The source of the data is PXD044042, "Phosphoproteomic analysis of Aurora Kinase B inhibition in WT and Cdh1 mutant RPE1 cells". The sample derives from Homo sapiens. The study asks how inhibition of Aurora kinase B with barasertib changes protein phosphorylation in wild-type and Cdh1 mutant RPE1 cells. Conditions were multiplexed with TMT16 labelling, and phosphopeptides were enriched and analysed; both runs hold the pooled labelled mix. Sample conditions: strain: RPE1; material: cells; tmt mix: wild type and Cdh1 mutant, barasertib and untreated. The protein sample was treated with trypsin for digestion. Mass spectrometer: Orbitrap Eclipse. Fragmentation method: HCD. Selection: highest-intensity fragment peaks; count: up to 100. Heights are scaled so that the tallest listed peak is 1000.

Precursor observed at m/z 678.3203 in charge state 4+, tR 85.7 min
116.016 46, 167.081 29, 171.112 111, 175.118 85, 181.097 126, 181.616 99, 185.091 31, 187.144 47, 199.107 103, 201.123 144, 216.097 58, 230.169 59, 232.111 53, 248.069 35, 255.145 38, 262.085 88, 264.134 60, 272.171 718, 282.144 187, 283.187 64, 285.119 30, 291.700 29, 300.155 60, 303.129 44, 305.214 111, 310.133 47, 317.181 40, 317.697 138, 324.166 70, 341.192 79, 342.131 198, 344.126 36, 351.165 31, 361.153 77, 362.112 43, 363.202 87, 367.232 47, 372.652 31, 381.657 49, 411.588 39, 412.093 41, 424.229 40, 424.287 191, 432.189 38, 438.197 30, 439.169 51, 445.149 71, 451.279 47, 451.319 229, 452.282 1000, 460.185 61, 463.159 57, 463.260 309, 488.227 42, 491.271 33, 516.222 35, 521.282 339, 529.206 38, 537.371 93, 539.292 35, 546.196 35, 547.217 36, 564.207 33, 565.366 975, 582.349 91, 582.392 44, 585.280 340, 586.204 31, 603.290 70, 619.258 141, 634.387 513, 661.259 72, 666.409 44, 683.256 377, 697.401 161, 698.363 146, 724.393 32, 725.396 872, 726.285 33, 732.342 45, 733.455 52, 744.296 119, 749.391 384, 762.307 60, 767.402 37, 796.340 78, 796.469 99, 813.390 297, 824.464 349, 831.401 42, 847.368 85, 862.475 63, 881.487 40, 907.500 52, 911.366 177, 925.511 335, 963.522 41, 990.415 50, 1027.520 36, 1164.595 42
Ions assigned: b1 452.282; b2 565.366; b3 725.396; y2 272.171; y5 683.256; b4 824.464; y5-H3PO4 585.280; b5 925.511; y7-H3PO4 813.390; y5++ 342.131; a1 424.287; internal TPT-H2O 282.144; y7 911.366; a3 697.401; y6-H3PO4 698.363; internal VT 201.123; y5-CH4SO 619.258; internal TP-H2O 181.097; cleaved tag 305.214; internal TP-CO 171.112; internal TP 199.107; a4 796.469; a2 537.371; internal TC(+57.02) 262.085; y1 175.118; y7-CH4SO 847.368; y3-H3PO4 341.192; y6 796.340; internal C(+57.02)VT 361.153; internal PTTC(+57.02)SN 661.259; internal PTTC(+57.02) 460.185; internal TPT 300.155; internal NT 216.097; internal TC(+57.02)SN 463.159; b5-H2O 907.500; y3 439.169; y5-CH4SO++ 310.133; y6-CH4SO 732.342; internal SNT 303.129; internal C(+57.02)SN 362.112; y4-H3PO4 488.227; internal PM(+15.99)S(+79.97) 412.093; y2-NH3 255.145; internal PTTC(+57.02)S 547.217; y9-H3PO4 1027.520; internal C(+57.02)S 248.069; y4 586.204; internal SNT-H2O 285.119
Top hit: (+304.21)-FIC(+57.02)VTPTTC(+57.02)SNTIDLPM(+15.99)S(+79.97)PR
Confidence: almost certain
Modifications: a TMTpro tag on the N-terminus, carbamidomethylation on C3, carbamidomethylation on C9, oxidation on M17 and phosphorylation on S18
Chemical formula: C106[13C]7H186N27[15N]2O39PS3
Matched intensity: 67%
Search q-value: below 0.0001
Observed mass: 2709.252 Da
Order taken from the database: P6-I13